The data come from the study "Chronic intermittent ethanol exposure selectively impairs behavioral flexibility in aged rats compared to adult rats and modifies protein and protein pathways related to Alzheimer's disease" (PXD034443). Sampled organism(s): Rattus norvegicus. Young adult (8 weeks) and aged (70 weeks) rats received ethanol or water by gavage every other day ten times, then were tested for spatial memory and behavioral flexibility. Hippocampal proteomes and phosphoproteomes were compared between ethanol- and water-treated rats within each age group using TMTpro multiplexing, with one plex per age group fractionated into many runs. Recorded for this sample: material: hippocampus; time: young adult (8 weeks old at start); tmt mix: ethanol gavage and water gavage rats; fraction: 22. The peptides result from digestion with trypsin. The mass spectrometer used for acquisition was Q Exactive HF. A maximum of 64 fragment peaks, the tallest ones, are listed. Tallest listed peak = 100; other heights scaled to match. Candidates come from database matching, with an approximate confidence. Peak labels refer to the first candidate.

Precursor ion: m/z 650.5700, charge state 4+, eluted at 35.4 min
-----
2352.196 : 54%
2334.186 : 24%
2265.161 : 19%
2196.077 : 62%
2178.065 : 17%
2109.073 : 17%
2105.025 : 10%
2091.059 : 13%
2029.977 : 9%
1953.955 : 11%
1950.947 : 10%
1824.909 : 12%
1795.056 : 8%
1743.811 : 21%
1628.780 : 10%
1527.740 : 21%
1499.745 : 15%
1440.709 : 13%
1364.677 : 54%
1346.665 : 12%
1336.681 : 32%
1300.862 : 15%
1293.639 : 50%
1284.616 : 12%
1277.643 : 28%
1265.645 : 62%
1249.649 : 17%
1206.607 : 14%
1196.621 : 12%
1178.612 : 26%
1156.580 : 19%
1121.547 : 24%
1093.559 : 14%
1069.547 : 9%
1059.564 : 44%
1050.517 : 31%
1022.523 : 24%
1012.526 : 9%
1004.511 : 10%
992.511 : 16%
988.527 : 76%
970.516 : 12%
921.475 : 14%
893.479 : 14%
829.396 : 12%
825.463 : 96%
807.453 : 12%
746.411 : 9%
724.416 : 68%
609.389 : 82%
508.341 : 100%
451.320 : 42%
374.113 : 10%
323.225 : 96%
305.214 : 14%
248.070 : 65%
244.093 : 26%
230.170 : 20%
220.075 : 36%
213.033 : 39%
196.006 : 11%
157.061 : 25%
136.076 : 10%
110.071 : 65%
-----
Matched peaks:
451.320  y1
508.341  y2
609.389  y3
724.416  y4
825.463  y5
988.527  y6
1059.564  y7
1196.621  y8
807.453  y5-18
970.516  y6-18
1178.612  y8-18
2029.977  y17-18
110.071  immonium H
136.076  immonium Y
305.214  tag ion
Peptide call: [+304.2071]-SC[+57.0215]SGVEFSTSGHAYTDTGK[+304.2071] 90%
Mass error: -0.3 ppm; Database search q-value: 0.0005; Organism: Rattus norvegicus; Precursor neutral mass: 2598.251 Da; Stretches of unproven order: S1-G11